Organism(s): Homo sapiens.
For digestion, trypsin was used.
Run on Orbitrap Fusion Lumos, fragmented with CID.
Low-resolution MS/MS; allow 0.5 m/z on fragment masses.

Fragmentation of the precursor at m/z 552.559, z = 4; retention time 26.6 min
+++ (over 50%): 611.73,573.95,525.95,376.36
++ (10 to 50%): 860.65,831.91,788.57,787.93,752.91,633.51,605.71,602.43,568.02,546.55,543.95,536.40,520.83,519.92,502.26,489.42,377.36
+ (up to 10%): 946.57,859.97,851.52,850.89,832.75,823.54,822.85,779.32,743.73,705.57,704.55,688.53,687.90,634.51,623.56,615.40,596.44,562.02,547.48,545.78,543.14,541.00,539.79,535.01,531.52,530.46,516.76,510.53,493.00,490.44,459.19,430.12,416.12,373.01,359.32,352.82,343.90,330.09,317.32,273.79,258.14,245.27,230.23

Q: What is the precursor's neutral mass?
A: That works out to 2206.207 Da: (m/z − 1.00728) × 4.

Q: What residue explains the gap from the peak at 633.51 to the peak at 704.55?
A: The spacing comes out at 71.04. That corresponds to alanine (A), residue mass 71.04.

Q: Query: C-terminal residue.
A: That is lysine (K).

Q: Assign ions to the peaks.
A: 245.27: y2^2+, 273.79: y3^2+, 317.32: y4^2+, 376.36: y1, 377.36: y1 13C, 489.42: y2, 490.44: y2 13C, 502.26: b8^3+, 525.95: b9^3+, 546.55: y3 or y8^2+, 573.95: b11^3+, 611.73: b12^3+, 623.56: b6^2+, 633.51: y4, 634.51: y4 13C, 687.90: b7^2+, 704.55: y5, 705.57: y5 13C, 787.93: b9^2+, 831.91: b10^2+, 859.97: b11^2+

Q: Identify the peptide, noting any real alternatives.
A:
1) [TMT6plex]-K[TMT6plex]RDEEEEEASGLK[TMT6plex] | near certain, 99%

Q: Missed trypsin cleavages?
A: Total missed: 2 (after K1 and R2).

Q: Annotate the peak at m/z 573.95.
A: Assignment for m/z 573.95: b11^3+, i.e. the first 11 residues (KRDEEEEEASG), charge 3+.

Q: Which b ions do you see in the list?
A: b6, b7, b8, b9, b10, b11 and b12.

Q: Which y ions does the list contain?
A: y1, y2, y3, y4 and y5.